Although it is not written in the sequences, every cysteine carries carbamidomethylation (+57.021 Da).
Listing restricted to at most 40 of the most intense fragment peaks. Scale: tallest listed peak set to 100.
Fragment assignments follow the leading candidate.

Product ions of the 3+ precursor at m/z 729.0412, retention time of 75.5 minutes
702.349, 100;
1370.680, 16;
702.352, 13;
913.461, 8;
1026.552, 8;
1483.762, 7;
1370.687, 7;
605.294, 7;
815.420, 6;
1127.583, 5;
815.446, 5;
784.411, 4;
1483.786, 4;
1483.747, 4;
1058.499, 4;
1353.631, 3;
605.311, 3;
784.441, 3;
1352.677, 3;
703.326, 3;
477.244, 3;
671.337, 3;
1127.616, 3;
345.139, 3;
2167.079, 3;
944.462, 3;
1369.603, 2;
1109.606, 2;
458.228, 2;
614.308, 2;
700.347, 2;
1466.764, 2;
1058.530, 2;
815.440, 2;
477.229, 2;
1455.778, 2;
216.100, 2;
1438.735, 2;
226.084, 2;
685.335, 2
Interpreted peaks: 477.244 = y4, 605.294 = y6 +GA, 702.352 = y7 +P, 815.440 = y8 +L, 944.462 = y9 +E, 1058.530 = y10 +N, 614.308 = b6, 671.337 = b7 +G, 784.411 = b8 +I, 913.461 = b9 +E, 1026.552 = b10 +L, 1127.583 = b11 +T, 1370.680 = b13 +NE, 1483.762 = b14 +L, 685.335 = y7-17, 1109.606 = b11-18, 1352.677 = b13-18, 1353.631 = b13-17, 1466.764 = b14-17, 345.139 = TNE internal
Peptide matches:
  KVADEAGIELTNELPGASQSR 99%
Molecular formula: C91H153N27O35
Explained intensity: 38%
Backbone bonds with an ion: 11 of 20
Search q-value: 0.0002
From protein: Charged multivesicular body protein 1 (D915_010968, A0A2H1BSG0)
Observed mass: 2184.102 Da

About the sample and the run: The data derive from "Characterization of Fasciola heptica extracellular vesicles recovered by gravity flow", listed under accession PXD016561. The sample was prepared from Fasciola hepatica. Extracellular vesicles from 5 h adult worm excretory-secretory culture, concentrated by gravity flow dialysis (1000 kDa) and 0.2 µm filtered; in-solution trypsin digestion, C18 stage tip, nanoLC-ESI-MS/MS on Orbitrap Fusion, Mascot/Scaffold search. The sample: material: extracellular vesicles from excretory-secretory products; time: adult stage, 5 h culture; extract: gravity flow dialysis isolation. Proteins were subjected to digestion with trypsin.